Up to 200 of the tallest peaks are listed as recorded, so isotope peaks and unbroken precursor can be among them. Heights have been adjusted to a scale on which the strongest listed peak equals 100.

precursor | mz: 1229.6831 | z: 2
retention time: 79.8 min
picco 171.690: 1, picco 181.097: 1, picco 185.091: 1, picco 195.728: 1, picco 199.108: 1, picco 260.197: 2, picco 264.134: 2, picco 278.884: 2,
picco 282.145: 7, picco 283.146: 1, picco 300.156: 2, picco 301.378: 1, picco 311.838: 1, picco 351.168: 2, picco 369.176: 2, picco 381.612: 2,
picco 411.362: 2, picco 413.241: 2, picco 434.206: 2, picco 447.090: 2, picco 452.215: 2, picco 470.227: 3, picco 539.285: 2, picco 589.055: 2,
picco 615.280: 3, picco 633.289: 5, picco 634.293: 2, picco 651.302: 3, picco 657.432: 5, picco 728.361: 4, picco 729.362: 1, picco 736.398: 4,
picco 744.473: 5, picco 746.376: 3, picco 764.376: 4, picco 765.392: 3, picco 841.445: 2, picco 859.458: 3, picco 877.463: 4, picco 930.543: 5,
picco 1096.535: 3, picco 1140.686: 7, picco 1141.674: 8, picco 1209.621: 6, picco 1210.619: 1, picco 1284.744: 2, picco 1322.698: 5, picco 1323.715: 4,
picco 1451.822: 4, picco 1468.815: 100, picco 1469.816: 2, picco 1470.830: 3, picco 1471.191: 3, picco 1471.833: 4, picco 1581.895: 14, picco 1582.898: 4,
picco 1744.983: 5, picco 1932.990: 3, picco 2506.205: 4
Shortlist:
* LLPTTSTYLPSGSPLWSGQVLIK | 0.90
PTMs: none
Formula: C115H184N26O33
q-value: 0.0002
What each peak is:
* 260.197 = y2
* 657.432 = y6
* 744.473 = y7
* 930.543 = y8
* 1140.686 = y10
* 1284.744 = y12
* 1468.815 = y14
* 1581.895 = y15
* 1744.983 = y16
* 877.463 = b8
* 1451.822 = y14-17
* 859.458 = b8-18
* 181.097 = internal PT-18
* 185.091 = internal PS
* 199.108 = internal PT
* 282.145 = internal PTT-18
* 300.156 = internal PTT
* 413.241 = internal LPTT
* 539.285 = internal PSGSPL
* 651.302 = internal PTTSTY
* 283.146 = internal PTT-18 isotope
* 1469.816 = y14 isotope
* 1470.830 = y14 2nd isotope
* 1471.833 = y14 3rd isotope
* 1582.898 = y15 isotope

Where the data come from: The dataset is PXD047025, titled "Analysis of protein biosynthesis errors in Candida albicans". Origin (species): Candida albicans. Sample details: strain: T0; genotype: wild type; material: cells; medium: YPD; time: exponential phase (OD 1.0-1.5). Protease for the digest: trypsin. The experiment used Q Exactive as its mass spectrometer.